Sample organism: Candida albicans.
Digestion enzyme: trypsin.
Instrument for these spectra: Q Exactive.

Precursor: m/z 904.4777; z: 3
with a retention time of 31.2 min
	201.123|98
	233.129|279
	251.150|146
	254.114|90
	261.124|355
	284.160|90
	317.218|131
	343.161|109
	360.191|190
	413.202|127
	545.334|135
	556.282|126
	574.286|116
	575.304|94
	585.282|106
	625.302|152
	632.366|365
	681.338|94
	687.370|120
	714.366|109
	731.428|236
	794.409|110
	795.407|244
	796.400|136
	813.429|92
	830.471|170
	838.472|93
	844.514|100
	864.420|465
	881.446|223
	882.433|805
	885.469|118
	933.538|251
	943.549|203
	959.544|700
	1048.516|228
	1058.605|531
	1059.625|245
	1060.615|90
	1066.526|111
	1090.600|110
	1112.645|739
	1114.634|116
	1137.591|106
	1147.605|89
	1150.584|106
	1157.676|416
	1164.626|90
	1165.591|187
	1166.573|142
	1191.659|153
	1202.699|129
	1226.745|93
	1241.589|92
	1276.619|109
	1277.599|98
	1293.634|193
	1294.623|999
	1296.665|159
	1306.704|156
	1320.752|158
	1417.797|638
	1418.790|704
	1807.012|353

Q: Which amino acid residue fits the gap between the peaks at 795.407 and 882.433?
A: The gap equals 87.026 and corresponds to serine (S), which has a residue mass of 87.032.

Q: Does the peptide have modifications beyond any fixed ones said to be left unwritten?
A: Yes, report deamidation on N6.

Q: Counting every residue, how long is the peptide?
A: It has 26 residues.

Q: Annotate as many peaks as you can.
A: 317.218 y3, 545.334 y5, 632.366 y6, 731.428 y7, 844.514 y8, 959.544 y9, 1058.605 y10, 1157.676 y11, 1320.752 y12, 1417.797 y13, 251.150 b2, 625.302 b6, 795.407 b8, 882.433 b9, 1066.526 b11, 1165.591 b12, 1294.623 b13, 864.420 b9-H2O, 1048.516 b11-H2O, 574.286 b12-H2O 2+, 1276.619 b13-H2O, 1277.599 b13-NH3, 1137.591 a12, 201.123 int. LS, 233.129 int. PY-CO, 261.124 int. PY, 284.160 int. PSV, 360.191 int. PYV, 413.202 int. PSVE, 687.370 int. PYVVDL, 1418.790 y13 isotope

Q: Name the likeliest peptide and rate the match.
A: HIASTN(deam)GLSPSVEPYVVDLVSEVAVK
Confidence: good